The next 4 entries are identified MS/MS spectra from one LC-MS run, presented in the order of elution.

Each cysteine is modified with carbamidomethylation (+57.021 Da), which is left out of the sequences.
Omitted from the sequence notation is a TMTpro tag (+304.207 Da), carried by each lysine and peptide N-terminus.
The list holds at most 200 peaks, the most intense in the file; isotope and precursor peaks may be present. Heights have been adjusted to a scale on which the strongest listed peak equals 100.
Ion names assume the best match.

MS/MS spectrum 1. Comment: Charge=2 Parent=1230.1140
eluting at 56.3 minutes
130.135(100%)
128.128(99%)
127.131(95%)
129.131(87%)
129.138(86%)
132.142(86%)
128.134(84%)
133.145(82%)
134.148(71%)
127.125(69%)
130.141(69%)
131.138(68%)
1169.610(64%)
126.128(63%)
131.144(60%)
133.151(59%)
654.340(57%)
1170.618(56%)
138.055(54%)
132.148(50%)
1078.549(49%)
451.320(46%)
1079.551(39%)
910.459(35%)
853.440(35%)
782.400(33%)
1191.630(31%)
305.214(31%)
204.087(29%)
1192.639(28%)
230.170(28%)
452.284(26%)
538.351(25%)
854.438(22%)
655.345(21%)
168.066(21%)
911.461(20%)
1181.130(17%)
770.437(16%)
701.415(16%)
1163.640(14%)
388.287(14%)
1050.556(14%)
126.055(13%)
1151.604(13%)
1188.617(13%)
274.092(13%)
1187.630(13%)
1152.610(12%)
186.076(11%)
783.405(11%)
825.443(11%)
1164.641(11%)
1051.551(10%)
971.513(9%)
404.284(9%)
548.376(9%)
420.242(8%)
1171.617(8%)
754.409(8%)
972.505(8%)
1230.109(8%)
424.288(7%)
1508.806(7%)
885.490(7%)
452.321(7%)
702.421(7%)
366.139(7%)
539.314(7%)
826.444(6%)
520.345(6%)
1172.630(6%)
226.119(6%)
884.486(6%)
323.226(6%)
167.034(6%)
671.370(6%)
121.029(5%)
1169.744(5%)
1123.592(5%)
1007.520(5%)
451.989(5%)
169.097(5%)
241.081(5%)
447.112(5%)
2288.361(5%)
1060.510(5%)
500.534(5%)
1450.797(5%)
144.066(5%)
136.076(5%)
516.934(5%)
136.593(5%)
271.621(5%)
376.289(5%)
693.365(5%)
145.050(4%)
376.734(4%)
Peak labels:
451.320	y1 +K
538.351	y2 +S
701.415	y3 +Y
452.284	b1 +F
539.314	b2 +S
654.340	b3 +D
782.400	b4 +Q
853.440	b5 +A
910.459	b6 +G
1007.520	b7 +P
1078.549	b8 +A
1191.630	b9 +I
520.345	y2-H2O
770.437	y4-H3PO4
884.486	y5-H3PO4
971.513	y6-H3PO4
1169.610	y8-H3PO4
1450.797	y11-H3PO4
754.409	y12-H3PO4²⁺
424.288	a1
825.443	a5
1050.556	a8
1163.640	a9
169.097	internal-PA
226.119	internal-AGP
136.076	Imm-Y
305.214	intact tag
126.128	reporter ion
127.125	reporter ion
127.131	reporter ion
128.128	reporter ion
128.134	reporter ion
129.131	reporter ion
129.138	reporter ion
130.135	reporter ion
130.141	reporter ion
131.138	reporter ion
131.144	reporter ion
132.142	reporter ion
132.148	reporter ion
133.145	reporter ion
133.151	reporter ion
134.148	reporter ion
452.321	y1 M+1
655.345	b3 M+1
702.421	y3 M+1
783.405	b4 M+1
826.444	a5 M+1
854.438	b5 M+1
885.490	y5-H3PO4 M+1
911.461	b6 M+1
1051.551	a8 M+1
1079.551	b8 M+1
1164.641	a9 M+1
1170.618	y8-H3PO4 M+1
1171.617	y8-H3PO4 M+2
1172.630	y8-H3PO4 M+3
1192.639	b9 M+1
Sequence: FSDQAGPAIPTSNS(+79.97)YSK selected as M+1
ID confidence: 0.98

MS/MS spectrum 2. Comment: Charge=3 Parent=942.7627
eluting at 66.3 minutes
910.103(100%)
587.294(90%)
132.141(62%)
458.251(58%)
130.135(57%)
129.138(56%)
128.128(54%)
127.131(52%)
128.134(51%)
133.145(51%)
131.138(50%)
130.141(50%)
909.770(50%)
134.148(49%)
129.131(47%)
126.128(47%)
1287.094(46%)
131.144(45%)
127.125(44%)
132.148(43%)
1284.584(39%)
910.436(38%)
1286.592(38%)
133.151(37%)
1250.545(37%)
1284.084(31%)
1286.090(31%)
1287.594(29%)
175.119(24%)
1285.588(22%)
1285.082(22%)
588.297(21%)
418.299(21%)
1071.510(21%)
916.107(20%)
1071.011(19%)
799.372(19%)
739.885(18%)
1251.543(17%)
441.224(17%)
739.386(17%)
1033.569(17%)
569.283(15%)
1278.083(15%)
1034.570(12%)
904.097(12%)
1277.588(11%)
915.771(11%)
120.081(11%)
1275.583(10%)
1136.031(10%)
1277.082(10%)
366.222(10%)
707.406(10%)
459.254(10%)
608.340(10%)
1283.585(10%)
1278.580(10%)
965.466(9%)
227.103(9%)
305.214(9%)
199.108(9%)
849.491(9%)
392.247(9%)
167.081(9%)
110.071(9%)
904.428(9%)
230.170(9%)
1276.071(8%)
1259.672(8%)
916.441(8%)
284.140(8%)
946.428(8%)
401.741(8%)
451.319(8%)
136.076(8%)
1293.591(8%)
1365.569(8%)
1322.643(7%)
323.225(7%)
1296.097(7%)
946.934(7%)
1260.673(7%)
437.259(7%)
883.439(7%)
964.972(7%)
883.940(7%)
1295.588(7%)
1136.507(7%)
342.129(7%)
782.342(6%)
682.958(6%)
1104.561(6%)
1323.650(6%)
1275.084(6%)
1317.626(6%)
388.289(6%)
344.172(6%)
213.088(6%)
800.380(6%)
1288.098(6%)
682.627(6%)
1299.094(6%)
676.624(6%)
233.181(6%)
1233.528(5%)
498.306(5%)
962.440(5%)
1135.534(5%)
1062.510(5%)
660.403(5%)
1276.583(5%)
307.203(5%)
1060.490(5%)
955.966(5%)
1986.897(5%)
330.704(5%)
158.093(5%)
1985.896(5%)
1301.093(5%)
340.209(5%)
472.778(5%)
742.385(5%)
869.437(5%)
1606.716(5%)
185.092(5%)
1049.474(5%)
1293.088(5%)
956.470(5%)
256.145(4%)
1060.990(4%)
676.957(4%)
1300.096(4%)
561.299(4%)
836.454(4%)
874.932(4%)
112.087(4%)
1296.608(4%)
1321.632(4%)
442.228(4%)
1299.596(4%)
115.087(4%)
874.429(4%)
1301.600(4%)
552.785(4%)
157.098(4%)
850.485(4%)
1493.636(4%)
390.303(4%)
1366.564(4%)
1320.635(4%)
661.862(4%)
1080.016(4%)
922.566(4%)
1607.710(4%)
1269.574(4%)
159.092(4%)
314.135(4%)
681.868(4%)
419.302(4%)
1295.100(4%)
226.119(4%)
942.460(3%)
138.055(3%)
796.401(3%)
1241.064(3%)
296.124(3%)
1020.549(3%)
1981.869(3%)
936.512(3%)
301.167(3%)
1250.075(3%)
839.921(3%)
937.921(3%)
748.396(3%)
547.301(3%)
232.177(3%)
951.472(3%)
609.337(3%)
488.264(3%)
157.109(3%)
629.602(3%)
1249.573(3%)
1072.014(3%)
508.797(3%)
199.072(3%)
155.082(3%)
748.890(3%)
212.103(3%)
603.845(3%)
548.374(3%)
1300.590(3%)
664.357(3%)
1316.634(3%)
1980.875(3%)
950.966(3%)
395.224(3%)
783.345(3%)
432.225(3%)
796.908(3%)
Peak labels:
175.119	y1 +R
458.251	y3 +PW
587.294	y4 +E
799.372	y6 +PD
962.440	y7 +Y
1049.474	y8 +S
1136.507	y9 +S
1250.545	y10 +N
1365.569	y11 +D
1493.636	y12 +Q
1606.716	y13 +L
946.428	y15²⁺ +RE
1060.490	y17²⁺ +VE
392.247	b1 +S
157.109	y1-H2O
158.093	y1-NH3
344.172	y2-NH3
441.224	y3-NH3
569.283	y4-H2O
782.342	y6-NH3
1233.528	y10-NH3
937.921	y15-NH3²⁺
608.340	b3-H3PO4
707.406	b4-H3PO4
836.454	b5-H3PO4
561.299	b7-H3PO4²⁺
681.868	b9-H3PO4²⁺
739.386	b10-H3PO4²⁺
796.401	b11-H3PO4²⁺
839.921	b12-H3PO4²⁺
883.439	b13-H3PO4²⁺
964.972	b14-H3PO4²⁺
1071.011	b16-H3PO4²⁺
1135.534	b17-H3PO4²⁺
909.770	precursor-H3PO4³⁺
185.092	internal-PD-CO
199.108	internal-EP-CO
213.088	internal-PD
227.103	internal-EP
256.145	internal-PW-CO
284.140	internal-PW
342.129	internal-PDE
112.087	Imm-R-NH3
120.081	Imm-F
136.076	Imm-Y
159.092	Imm-W
305.214	intact tag
126.128	reporter ion
127.125	reporter ion
127.131	reporter ion
128.128	reporter ion
128.134	reporter ion
129.131	reporter ion
129.138	reporter ion
130.135	reporter ion
130.141	reporter ion
131.138	reporter ion
131.144	reporter ion
132.141	reporter ion
132.148	reporter ion
133.145	reporter ion
133.151	reporter ion
134.148	reporter ion
442.228	y3-NH3 M+1
459.254	y3 M+1
588.297	y4 M+1
609.337	b3-H3PO4 M+1
739.885	b10-H3PO4²⁺ M+1
783.345	y6-NH3 M+1
796.908	b11-H3PO4²⁺ M+1
800.380	y6 M+1
883.940	b13-H3PO4²⁺ M+1
910.103	precursor-H3PO4³⁺ M+1
910.436	precursor-H3PO4³⁺ M+2
946.934	y15²⁺ M+1
965.466	b14-H3PO4²⁺ M+1
1060.990	y17²⁺ M+1
1071.510	b16-H3PO4²⁺ M+1
1072.014	b16-H3PO4²⁺ M+2
1136.031	b17-H3PO4²⁺ M+1
1251.543	y10 M+1
1366.564	y11 M+1
1607.710	y13 M+1
Sequence: SFS(+79.97)VERELQDNSSYPDEPWR selected as M+1
ID confidence: 0.90
Other possibilities: S(+79.97)FSVERELQDNSSYPDEPWR selected as M+1 (0.10)

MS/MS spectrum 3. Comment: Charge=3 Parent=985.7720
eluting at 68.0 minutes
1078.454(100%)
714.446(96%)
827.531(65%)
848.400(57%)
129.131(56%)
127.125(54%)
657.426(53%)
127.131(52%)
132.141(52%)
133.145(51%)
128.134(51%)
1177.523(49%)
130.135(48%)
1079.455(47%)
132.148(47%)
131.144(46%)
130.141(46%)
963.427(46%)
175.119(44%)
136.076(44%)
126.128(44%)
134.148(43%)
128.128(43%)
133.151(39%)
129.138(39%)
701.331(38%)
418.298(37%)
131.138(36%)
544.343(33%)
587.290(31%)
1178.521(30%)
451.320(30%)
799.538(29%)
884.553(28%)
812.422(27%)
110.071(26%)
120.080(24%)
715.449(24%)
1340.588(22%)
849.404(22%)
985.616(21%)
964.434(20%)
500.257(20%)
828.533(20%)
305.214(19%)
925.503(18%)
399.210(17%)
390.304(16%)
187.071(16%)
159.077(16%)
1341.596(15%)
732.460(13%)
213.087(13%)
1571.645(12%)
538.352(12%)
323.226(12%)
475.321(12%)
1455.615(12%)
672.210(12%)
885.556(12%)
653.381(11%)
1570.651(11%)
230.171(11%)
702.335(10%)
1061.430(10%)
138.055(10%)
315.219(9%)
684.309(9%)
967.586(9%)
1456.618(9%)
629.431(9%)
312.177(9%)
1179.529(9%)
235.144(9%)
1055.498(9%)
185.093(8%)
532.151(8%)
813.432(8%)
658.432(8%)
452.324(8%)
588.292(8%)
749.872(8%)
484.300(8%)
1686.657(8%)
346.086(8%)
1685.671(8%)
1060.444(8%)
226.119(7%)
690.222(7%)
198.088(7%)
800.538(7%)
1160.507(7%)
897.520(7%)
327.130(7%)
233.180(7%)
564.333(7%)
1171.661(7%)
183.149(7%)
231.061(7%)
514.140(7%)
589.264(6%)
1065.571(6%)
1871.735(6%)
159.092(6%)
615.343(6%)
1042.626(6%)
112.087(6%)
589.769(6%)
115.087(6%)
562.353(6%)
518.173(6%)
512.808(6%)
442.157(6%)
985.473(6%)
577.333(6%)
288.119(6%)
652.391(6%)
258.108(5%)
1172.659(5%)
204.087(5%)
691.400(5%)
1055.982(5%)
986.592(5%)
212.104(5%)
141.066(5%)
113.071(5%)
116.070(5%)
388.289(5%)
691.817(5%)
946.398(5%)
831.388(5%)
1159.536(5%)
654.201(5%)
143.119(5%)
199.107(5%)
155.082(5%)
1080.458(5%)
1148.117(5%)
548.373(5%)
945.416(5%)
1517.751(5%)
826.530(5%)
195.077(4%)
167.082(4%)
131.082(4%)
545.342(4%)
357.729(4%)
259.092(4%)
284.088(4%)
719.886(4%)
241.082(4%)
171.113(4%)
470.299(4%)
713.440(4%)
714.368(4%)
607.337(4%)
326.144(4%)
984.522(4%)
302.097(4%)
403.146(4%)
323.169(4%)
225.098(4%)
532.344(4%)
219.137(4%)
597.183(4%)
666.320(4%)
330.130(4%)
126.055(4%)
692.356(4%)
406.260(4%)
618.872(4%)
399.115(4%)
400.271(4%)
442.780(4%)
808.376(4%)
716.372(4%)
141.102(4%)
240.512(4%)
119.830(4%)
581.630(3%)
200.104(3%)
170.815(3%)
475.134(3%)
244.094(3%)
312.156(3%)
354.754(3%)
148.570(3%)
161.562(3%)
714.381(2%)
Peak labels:
175.119	y1 +R
312.177	y2 +H
399.210	y3 +S
500.257	y4 +T
587.290	y5 +S
701.331	y6 +N
848.400	y7 +F
963.427	y8 +D
1078.454	y9 +D
1177.523	y10 +V
589.264	y10²⁺
1340.588	y11 +Y
1455.615	y12 +D
1570.651	y13 +D
1685.671	y14 +D
1871.735	y16 +GE
418.298	b1 +I
475.321	b2 +G
812.422	b5 +S(+79.97)LG
925.503	b6 +L
684.309	y6-NH3
945.416	y8-H2O
946.398	y8-NH3
1060.444	y9-H2O
1061.430	y9-NH3
1160.507	y10-NH3
544.343	b3-H3PO4
657.426	b4-H3PO4
714.446	b5-H3PO4
827.531	b6-H3PO4
884.553	b7-H3PO4
1065.571	b8-H2O
1042.626	b9-H3PO4
1171.661	b10-H3PO4
390.304	a1
131.082	internal-GT-CO
141.066	internal-GT-H2O
143.119	internal-LG-CO
159.077	internal-GT
171.113	internal-LG
187.071	internal-GE
225.098	internal-SH
231.061	internal-DD
284.088	internal-GED-H2O
288.119	internal-TGE
302.097	internal-GED
326.144	internal-TSH
330.130	internal-VDD
346.086	internal-DDD
403.146	internal-TGED
475.134	internal-EDDD
110.071	Imm-H
112.087	Imm-R-NH3
120.080	Imm-F
136.076	Imm-Y
305.214	intact tag
126.128	reporter ion
127.125	reporter ion
127.131	reporter ion
128.128	reporter ion
128.134	reporter ion
129.131	reporter ion
129.138	reporter ion
130.135	reporter ion
130.141	reporter ion
131.138	reporter ion
131.144	reporter ion
132.141	reporter ion
132.148	reporter ion
133.145	reporter ion
133.151	reporter ion
134.148	reporter ion
545.342	b3-H3PO4 M+1
588.292	y5 M+1
589.769	y10²⁺ M+1
658.432	b4-H3PO4 M+1
702.335	y6 M+1
715.449	b5-H3PO4 M+1
813.432	b5 M+1
828.533	b6-H3PO4 M+1
849.404	y7 M+1
885.556	b7-H3PO4 M+1
964.434	y8 M+1
1079.455	y9 M+1
1080.458	y9 M+2
1172.659	b10-H3PO4 M+1
1178.521	y10 M+1
1179.529	y10 M+2
1341.596	y11 M+1
1456.618	y12 M+1
1571.645	y13 M+1
Sequence: IGS(+79.97)LGLGTGEDDDYVDDFNSTSHR selected as M+1
ID confidence: 0.99

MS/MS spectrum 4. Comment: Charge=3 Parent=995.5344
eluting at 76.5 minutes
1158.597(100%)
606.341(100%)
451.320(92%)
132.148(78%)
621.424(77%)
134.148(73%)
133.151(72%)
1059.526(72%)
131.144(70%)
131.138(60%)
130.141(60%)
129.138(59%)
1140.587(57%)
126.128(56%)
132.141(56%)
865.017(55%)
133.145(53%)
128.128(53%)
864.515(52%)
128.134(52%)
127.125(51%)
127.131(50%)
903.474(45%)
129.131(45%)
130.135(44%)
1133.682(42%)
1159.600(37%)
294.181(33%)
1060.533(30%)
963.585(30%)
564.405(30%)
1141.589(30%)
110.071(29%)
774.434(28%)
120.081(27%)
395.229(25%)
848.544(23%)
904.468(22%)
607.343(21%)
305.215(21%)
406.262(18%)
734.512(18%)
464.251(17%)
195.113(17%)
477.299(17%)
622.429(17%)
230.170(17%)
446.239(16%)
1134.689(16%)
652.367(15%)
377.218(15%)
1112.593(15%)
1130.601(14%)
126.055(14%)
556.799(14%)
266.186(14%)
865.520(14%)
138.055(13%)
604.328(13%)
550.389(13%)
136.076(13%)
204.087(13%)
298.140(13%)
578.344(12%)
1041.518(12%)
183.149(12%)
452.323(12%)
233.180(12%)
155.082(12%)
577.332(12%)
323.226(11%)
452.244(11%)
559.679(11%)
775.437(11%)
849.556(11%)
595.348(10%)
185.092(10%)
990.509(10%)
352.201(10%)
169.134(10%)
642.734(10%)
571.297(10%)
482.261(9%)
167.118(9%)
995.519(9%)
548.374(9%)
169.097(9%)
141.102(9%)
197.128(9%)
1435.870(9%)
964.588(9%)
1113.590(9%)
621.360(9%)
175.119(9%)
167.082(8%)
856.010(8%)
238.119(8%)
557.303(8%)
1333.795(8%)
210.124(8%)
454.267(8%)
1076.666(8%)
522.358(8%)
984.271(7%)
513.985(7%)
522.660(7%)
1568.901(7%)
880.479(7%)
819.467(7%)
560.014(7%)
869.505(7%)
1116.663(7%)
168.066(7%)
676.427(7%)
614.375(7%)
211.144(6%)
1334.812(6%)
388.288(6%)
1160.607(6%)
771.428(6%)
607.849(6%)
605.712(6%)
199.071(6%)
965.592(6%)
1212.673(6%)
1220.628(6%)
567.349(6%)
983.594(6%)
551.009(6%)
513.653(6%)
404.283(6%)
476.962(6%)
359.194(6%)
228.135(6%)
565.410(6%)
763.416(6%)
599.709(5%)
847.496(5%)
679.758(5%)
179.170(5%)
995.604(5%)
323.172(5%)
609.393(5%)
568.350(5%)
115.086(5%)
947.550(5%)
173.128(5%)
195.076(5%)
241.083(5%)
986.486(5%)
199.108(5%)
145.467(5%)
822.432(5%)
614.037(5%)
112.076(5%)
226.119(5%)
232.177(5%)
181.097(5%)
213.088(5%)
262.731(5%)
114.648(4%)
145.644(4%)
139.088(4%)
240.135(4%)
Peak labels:
451.320	y1 +K
564.405	y2 +L
621.424	y3 +G
734.512	y4 +L
848.544	y5 +N
963.585	y6 +D
1076.666	y7 +I
1133.682	y8 +G
567.349	y8²⁺
1333.795	y10 +SI
864.515	y14²⁺
406.262	b1 +T
477.299	b2 +A
606.341	b3 +E
774.434	b5 +PA
903.474	b6 +E
990.509	b7 +S
1116.663	y8-NH3
856.010	y14-NH3²⁺
1059.526	b8-H3PO4
1158.597	b9-H3PO4
578.344	a3
141.102	internal-PA-CO
167.118	internal-PP-CO
169.097	internal-PA
169.134	internal-VP-CO
195.113	internal-PP
197.128	internal-VP
228.135	internal-NL
294.181	internal-VPP
298.140	internal-AEP
359.194	internal-TSIG
395.229	internal-PPVT
482.261	internal-PPVTS
595.348	internal-PPVTSI
305.215	intact tag
126.128	reporter ion
127.125	reporter ion
127.131	reporter ion
128.128	reporter ion
128.134	reporter ion
129.131	reporter ion
129.138	reporter ion
130.135	reporter ion
130.141	reporter ion
131.138	reporter ion
131.144	reporter ion
132.141	reporter ion
132.148	reporter ion
133.145	reporter ion
133.151	reporter ion
134.148	reporter ion
452.323	y1 M+1
565.410	y2 M+1
607.343	b3 M+1
622.429	y3 M+1
775.437	b5 M+1
865.017	y14²⁺ M+1
865.520	y14²⁺ M+2
964.588	y6 M+1
965.592	y6 M+2
1060.533	b8-H3PO4 M+1
1134.689	y8 M+1
1159.600	b9-H3PO4 M+1
1160.607	b9-H3PO4 M+2
Sequence: TAEPAESS(+79.97)VPPVTSIGIDNLGLK selected as M+1
ID confidence: 0.90
Other possibilities: TAEPAES(+79.97)SVPPVTSIGIDNLGLK selected as M+1 (0.05)

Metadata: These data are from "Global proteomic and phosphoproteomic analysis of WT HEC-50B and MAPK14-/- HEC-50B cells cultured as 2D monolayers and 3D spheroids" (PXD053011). The biological material was derived from Homo sapiens. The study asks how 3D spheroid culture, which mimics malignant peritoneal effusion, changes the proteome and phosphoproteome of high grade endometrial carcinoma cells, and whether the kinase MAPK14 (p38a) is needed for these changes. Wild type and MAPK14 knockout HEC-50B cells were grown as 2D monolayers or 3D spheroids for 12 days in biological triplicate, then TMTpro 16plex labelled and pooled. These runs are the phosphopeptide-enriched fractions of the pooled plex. Enzyme used for proteolysis: trypsin. Acquisition: HCD on Orbitrap Exploris 480.